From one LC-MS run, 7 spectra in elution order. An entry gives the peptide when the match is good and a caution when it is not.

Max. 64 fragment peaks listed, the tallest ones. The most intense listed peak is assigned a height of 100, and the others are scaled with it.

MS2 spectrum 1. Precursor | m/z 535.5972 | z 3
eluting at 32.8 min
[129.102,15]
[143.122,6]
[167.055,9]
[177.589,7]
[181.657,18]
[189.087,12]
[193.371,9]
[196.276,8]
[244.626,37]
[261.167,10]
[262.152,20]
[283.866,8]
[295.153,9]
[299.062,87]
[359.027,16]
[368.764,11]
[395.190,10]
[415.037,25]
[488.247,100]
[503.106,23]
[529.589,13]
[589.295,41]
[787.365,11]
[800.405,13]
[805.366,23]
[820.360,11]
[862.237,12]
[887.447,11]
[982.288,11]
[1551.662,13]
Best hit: STAKPVSESETPESR (very likely, 90%)
Interpreted peaks:
189.087 b2
244.626 y4^2+
262.152 y2
295.153 y5^2+
488.247 y4
529.589 parent-H2O^3+
589.295 y5
787.365 y7-H2O
800.405 b8
805.366 y7
887.447 b9

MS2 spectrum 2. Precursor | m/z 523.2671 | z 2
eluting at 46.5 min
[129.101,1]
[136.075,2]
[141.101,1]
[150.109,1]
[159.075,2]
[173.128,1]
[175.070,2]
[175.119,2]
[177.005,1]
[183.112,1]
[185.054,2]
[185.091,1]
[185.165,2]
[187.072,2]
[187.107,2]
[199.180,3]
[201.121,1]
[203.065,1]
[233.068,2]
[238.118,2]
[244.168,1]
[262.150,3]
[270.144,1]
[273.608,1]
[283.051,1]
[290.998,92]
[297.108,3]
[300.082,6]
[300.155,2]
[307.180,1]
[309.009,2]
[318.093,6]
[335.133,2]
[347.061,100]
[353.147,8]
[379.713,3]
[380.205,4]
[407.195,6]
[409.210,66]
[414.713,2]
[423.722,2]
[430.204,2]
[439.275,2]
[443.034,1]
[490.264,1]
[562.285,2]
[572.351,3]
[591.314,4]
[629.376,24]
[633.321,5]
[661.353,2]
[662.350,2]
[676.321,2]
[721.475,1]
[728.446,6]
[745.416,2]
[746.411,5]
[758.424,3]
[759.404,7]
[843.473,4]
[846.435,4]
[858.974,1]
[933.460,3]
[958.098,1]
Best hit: DSDVGANVIR (very likely, 90%)
Interpreted peaks:
175.070 a2
175.119 y1
185.054 b2-H2O
203.065 b2
300.082 b3-H2O
318.093 b3
572.351 y5
629.376 y6
728.446 y7
843.473 y8

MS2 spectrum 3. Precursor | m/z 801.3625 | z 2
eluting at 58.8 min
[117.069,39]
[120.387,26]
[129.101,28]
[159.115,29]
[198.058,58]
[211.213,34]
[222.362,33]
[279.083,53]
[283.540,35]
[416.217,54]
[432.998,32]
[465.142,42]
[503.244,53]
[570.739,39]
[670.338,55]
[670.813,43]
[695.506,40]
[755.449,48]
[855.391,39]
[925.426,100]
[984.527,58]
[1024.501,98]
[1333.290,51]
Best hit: M[Oxidation]MEGIVATSYSPGDK (toss-up, 55%); MM[Oxidation]EGIVATSYSPGDK (long shot, 35%)
The site of the modification is ambiguous.
Interpreted peaks (best match):
129.101 y1-H2O
279.083 b2
416.217 y4
465.142 b4
503.244 y5
925.426 y9
1024.501 y10

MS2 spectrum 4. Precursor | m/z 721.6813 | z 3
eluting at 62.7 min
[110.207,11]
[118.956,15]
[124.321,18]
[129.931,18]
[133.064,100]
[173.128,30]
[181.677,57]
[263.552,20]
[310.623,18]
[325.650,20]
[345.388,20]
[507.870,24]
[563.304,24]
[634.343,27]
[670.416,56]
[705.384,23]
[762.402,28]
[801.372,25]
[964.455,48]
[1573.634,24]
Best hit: SIEEENVPTTVDSGAADTTVK (very likely, 90%)
Interpreted peaks:
173.128 a2
563.304 y5
634.343 y6
705.384 y7
762.402 y8
801.372 b7
964.455 y10

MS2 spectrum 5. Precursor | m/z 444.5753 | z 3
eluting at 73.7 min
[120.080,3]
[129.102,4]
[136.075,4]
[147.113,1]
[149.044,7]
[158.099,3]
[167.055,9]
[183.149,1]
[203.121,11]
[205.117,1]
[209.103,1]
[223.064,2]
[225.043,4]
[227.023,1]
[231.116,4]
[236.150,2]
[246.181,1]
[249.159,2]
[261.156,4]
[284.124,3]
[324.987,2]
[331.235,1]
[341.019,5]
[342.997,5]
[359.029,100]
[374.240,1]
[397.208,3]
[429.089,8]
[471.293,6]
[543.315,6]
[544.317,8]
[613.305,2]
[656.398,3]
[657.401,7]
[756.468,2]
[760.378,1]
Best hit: GVAHTFFTPLNK (very likely, 90%)
Interpreted peaks:
120.080 imm. F
129.102 a2
147.113 y1
236.150 y4^2+
261.156 y2
374.240 y3
471.293 y4
613.305 b6
760.378 b7

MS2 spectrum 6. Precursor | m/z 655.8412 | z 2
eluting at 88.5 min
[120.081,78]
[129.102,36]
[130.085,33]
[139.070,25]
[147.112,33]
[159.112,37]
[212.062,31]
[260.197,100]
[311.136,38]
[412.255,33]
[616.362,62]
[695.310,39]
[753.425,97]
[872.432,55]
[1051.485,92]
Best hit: [Gln->pyro-Glu]-QEAFVHLQDLK (very likely, 90%)
Interpreted peaks:
120.081 imm. F
129.102 y1-H2O
130.085 y1-NH3
147.112 y1
260.197 y2
616.362 y5
695.310 b6
753.425 y6
1051.485 b9

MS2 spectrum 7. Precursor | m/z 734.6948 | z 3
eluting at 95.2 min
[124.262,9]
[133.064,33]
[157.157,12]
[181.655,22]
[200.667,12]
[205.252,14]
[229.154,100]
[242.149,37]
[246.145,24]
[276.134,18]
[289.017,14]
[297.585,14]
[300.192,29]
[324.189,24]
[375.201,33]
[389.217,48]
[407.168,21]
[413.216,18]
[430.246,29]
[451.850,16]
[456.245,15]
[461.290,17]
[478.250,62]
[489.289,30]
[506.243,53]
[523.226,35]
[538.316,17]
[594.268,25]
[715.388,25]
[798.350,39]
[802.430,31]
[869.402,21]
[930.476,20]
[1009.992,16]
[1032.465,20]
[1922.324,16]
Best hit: VLNEVLLQNM[Oxidation]YAGFAGSM[Oxidation]GR (very likely, 90%)
Interpreted peaks:
456.245 b4
523.226 y5
594.268 y6
798.350 y8
869.402 y9
1032.465 y10

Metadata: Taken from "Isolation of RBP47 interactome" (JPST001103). The biological material was derived from Arabidopsis thaliana. Sample conditions: material: leaf; extract: anti-GFP immunoprecipitate, on-bead tryptic digest. Digest: trypsin. Acquisition was done on LTQ Orbitrap.